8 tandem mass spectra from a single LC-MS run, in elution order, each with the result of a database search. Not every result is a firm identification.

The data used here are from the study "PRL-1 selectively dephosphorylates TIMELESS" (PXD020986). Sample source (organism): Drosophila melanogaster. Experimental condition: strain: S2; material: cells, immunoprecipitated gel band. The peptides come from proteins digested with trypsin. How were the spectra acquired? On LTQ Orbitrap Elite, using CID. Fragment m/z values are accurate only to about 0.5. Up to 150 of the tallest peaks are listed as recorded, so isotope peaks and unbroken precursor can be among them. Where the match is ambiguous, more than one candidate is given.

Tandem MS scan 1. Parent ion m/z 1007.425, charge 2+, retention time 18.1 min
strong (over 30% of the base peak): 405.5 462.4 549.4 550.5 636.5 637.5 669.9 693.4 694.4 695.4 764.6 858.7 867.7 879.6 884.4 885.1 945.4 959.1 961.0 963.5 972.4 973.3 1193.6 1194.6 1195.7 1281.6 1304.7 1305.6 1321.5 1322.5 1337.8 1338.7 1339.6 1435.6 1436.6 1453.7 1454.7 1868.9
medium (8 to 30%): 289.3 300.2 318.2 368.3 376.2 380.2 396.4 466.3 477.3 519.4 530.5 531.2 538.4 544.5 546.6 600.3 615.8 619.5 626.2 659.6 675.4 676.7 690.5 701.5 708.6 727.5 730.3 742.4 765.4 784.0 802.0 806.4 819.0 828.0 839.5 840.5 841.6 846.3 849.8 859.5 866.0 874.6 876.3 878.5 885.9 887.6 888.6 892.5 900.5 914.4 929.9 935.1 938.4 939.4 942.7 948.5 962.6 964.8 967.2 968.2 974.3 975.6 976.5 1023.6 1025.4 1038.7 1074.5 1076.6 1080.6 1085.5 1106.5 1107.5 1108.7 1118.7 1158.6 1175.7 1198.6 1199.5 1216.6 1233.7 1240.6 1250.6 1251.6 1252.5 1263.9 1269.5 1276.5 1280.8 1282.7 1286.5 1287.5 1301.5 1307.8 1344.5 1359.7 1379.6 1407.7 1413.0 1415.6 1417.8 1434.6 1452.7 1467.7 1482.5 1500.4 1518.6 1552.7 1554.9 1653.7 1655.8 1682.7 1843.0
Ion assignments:
318.2  y3 +GNK
405.5  y4 +S
462.4  y5 +G
549.4  y6 +S
636.5  y7 +S
693.4  y8 +G
764.6  y9 +A
879.6  y10 +N(deam)
1107.5  y12 +NN
1194.6  y13 +S
1281.6  y14 +S
1338.7  y15 +G
669.9  y15++
1452.7  y16 +N
784.0  y17++ +N
1653.7  y18 +S
884.4  y19++ +N
1250.6  b12
1552.7  b16
300.2  y3-H2O
675.4  y8-H2O
976.5  y11-NH3
550.5  y6 13C
694.4  y8 13C
765.4  y9 13C
1108.7  y12 13C
1195.7  y13 13C
1251.6  b12 13C
1282.7  y14 13C
1339.6  y15 13C
Proposed sequence: FVNSNNGSSNNN(deam)AGSSGSGNK
Conf.: 0.80
Lower-ranked matches: FVNSNNGSSN(deam)NNAGSSGSGNK (0.10); FVNSNNGSSNN(deam)NAGSSGSGNK (0.05)

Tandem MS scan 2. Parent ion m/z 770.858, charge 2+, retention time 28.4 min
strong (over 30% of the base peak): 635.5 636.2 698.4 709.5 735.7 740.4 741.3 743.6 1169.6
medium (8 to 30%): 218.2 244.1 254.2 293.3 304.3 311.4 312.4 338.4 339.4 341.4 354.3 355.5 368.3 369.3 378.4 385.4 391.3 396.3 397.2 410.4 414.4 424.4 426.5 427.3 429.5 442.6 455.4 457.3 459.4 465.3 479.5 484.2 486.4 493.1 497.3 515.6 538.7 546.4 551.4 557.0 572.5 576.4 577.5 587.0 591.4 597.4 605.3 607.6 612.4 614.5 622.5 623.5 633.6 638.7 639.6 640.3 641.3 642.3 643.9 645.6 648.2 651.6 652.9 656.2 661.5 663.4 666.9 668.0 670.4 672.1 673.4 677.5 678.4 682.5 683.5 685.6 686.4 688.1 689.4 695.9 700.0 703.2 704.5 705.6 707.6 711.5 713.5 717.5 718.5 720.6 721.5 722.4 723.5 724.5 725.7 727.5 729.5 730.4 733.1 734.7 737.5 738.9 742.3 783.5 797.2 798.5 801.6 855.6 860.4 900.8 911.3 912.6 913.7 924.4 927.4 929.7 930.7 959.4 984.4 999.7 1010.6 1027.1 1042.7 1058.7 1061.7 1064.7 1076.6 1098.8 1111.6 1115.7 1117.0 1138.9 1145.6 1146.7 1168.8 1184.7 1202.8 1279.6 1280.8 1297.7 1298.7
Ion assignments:
486.4  y4
743.6  y7 +GEA
929.7  y8 +E(cam)
1115.7  y9 +W
1202.8  y10 +S
426.5  b5
612.4  b6 +W
798.5  b7 +E(cam)
855.6  b8 +G
1169.6  b11 +EAN
1297.7  b12 +K
311.4  a4
930.7  y8 13C
Proposed sequence: GGSHSWE(cam)GEANKPK
Conf.: 0.45
Lower-ranked matches: GGSH(cam)SWEGEANKPK (0.20)

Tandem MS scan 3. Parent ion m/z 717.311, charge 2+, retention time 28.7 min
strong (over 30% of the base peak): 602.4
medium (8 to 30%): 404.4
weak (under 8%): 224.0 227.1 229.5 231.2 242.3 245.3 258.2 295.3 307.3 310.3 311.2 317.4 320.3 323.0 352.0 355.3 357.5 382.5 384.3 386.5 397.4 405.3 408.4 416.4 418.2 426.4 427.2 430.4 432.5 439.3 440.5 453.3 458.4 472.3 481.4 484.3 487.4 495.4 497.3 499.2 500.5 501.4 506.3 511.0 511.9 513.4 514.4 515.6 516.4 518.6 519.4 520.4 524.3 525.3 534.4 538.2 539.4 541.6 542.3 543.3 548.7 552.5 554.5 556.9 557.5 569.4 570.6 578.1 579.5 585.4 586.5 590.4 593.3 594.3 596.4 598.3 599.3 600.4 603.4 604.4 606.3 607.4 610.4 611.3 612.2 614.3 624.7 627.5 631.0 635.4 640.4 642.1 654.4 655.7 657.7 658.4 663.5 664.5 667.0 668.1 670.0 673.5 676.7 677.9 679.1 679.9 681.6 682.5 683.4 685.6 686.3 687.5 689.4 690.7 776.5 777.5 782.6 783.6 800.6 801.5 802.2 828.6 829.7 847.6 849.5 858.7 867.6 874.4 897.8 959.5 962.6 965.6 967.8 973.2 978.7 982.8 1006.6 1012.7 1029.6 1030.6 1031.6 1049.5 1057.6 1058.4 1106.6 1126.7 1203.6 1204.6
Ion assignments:
404.4  y3 +PC(cam)K
606.3  y5 +SD
1203.6  y12
602.4  y12++
593.3  y12-H2O++
800.6  a9
405.3  y3 13C
607.4  y5 13C
1204.6  y12 13C
Proposed sequence: TEPGSS(fo)AAVSDPC(cam)K
Conf.: 0.20
Lower-ranked matches: TEPGS(fo)SAAVSDPC(cam)K (0.20)

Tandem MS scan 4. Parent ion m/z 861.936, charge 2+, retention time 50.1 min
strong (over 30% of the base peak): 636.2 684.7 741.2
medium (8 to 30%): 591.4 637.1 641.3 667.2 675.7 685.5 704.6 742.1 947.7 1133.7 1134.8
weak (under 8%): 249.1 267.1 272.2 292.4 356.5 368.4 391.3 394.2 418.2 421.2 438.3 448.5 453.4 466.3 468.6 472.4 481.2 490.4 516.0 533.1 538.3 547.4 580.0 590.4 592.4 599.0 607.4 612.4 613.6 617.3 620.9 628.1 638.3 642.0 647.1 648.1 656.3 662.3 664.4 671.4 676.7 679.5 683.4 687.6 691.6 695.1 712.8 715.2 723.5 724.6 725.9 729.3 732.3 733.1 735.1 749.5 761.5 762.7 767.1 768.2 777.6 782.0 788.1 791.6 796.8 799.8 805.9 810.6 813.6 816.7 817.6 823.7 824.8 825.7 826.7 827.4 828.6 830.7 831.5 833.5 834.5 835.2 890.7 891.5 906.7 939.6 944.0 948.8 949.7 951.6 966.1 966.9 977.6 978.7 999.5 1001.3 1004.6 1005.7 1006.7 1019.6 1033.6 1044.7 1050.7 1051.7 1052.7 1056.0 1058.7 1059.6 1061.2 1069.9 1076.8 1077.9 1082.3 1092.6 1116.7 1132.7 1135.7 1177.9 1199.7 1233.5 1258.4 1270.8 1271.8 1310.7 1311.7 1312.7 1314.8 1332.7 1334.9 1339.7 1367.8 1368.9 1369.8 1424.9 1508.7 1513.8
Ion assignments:
391.3  y3 +SER
490.4  y4 +V
591.4  y5 +T
704.6  y6 +L
890.7  y7 +E(cam)
1004.6  y8 +N
1133.7  y9 +E
1270.8  y10 +H
636.2  y10++
1367.8  y11 +P
684.7  y11++
741.2  y12++ +L
590.4  b5
833.5  b7 +EN
1019.6  b8 +E(cam)
1132.7  b9 +L
667.2  b11++ +TV
1116.7  y9-NH3
675.7  y11-H2O++
1314.8  b11-H2O
691.6  a6
592.4  y5 13C
834.5  b7 13C
891.5  y7 13C
1271.8  y10 13C
1368.9  y11 13C
Proposed sequence: LELPHENE(cam)LTVSER
Conf.: 0.30
Lower-ranked matches: LELPH(cam)ENELTVSER (0.25); LELPHE(cam)NELTVSER (0.20)

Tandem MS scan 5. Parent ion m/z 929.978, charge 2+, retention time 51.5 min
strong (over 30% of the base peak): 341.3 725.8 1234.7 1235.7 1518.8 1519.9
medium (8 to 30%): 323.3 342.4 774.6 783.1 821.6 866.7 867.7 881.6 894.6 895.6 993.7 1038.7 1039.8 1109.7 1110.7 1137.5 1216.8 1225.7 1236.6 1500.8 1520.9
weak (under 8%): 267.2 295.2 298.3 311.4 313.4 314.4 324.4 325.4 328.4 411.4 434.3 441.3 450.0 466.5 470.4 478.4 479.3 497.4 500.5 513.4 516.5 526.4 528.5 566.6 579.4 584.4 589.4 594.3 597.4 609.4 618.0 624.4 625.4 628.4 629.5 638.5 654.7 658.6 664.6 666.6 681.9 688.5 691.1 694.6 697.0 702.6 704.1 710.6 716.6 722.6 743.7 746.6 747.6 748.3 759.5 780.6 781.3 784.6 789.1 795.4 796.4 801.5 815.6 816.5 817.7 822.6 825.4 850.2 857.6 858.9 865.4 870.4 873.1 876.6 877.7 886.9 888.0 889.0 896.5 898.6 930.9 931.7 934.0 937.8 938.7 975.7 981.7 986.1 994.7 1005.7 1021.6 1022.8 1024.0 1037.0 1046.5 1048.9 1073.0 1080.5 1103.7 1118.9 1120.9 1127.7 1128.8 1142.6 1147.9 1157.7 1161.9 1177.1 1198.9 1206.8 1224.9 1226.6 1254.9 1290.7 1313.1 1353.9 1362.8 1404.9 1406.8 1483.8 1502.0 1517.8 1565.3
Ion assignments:
341.3  y3 +PPK
866.7  y8
1038.7  y10 +TA
1137.5  y11 +V
1234.7  y12 +P
725.8  y14++ +SK
783.1  y15++ +N(deam)
295.2  b2 +FF
497.4  b4 +N(deam)S
625.4  b5 +K
722.6  b6 +P
821.6  b7 +V
993.7  b9 +TA
1161.9  b11 +PA
1290.7  b12 +E
1518.8  b14 +LD
323.3  y3-H2O
1021.6  y10-NH3
1216.8  y12-H2O
1500.8  b14-H2O
267.2  a2
597.4  a5
694.6  a6
894.6  a8
822.6  b7 13C
867.7  y8 13C
994.7  b9 13C
1235.7  y12 13C
1502.0  b14-H2O 13C
1519.9  b14 13C
Proposed sequence: FFN(deam)SKPVTAPAELDPPK
Conf.: 0.95
Lower-ranked matches: none in contention

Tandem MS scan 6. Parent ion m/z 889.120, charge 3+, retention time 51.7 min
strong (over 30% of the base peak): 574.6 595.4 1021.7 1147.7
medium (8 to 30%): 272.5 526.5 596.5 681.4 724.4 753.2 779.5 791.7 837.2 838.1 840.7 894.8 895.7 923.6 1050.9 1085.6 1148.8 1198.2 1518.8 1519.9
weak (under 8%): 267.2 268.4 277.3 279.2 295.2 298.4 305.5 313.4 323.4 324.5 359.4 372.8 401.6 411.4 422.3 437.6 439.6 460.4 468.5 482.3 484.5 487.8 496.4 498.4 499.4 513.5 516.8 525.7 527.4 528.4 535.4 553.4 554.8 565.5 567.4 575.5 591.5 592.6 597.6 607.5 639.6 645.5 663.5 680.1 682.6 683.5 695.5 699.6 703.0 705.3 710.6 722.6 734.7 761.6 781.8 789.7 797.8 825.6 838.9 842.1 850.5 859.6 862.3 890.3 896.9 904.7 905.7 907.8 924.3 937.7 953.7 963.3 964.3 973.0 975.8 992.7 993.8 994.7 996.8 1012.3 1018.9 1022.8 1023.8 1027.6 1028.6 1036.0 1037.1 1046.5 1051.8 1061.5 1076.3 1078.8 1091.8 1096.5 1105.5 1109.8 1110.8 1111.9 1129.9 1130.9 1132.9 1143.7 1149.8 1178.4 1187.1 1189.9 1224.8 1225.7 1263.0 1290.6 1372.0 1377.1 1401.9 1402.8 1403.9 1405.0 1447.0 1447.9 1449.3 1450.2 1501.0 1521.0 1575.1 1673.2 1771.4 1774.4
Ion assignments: nothing assigned
Proposed sequence: not identified

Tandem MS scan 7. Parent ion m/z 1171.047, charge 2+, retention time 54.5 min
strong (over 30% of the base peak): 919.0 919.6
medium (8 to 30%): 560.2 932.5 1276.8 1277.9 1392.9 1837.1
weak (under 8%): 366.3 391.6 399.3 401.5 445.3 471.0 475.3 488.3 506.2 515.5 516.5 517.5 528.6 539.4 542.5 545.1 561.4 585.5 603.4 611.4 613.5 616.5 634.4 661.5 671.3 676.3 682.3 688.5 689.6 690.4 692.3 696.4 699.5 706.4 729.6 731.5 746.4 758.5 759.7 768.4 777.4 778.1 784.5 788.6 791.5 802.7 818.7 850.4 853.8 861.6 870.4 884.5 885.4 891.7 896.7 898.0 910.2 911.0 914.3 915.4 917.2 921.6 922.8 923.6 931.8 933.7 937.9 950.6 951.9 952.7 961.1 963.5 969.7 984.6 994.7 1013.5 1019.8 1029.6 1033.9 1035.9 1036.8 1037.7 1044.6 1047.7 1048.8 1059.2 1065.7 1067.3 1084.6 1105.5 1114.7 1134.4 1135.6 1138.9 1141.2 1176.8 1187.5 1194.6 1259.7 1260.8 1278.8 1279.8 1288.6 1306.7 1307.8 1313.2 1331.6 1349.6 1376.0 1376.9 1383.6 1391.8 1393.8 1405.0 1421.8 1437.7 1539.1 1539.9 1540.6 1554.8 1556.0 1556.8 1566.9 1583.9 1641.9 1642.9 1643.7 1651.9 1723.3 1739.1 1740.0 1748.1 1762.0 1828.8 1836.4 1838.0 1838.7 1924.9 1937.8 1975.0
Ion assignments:
515.5  y4
758.5  y6 +NE
921.6  y7 +Y
1276.8  y10 +QLN
1391.8  y11 +N(deam)
778.1  y12++ +Y
1065.7  b10
1583.9  b14
488.3  b5-H2O
932.5  b9-H2O
516.5  y4 13C
922.8  y7 13C
933.7  b9-H2O 13C
Proposed sequence: SSTETPPSYN(deam)QLNYNENLLR
Conf.: 0.70
Lower-ranked matches: SSTETPPSYNQLN(deam)YNENLLR (0.15); SSTETPPSYNQ(deam)LNYNENLLR (0.10)

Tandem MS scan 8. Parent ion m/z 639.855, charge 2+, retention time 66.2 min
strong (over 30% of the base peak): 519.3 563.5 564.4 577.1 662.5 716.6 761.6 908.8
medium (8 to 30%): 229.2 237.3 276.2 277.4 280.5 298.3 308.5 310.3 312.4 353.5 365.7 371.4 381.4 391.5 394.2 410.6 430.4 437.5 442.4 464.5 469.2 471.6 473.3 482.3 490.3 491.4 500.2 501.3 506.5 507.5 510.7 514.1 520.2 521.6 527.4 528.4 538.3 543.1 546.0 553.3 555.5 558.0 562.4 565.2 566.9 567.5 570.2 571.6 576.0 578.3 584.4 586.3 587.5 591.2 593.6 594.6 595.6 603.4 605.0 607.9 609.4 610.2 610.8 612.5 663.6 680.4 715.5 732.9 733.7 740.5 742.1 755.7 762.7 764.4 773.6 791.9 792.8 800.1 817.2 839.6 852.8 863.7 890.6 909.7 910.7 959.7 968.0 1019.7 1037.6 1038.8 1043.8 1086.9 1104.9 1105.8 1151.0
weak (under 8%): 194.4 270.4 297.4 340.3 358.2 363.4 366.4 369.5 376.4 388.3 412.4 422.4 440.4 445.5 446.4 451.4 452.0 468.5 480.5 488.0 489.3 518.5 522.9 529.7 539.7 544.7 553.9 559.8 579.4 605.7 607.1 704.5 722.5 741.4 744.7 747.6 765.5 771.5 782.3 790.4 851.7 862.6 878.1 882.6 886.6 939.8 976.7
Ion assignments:
312.4  y2 +HR
506.5  y3 +H(cam)
563.5  y4 +G
662.5  y5 +V
761.6  y6 +V
908.8  y7 +F
1037.6  y8 +E
519.3  y8++
371.4  b3 +KLE
518.5  b4 +F
716.6  b6 +VV
773.6  b7 +G
489.3  y3-NH3
353.5  b3-H2O
507.5  y3 13C
564.4  y4 13C
663.6  y5 13C
762.7  y6 13C
909.7  y7 13C
1038.8  y8 13C
Proposed sequence: KLEFVVGH(cam)HR
Conf.: 0.55
Lower-ranked matches: KLEFVVGHH(cam)R (0.20)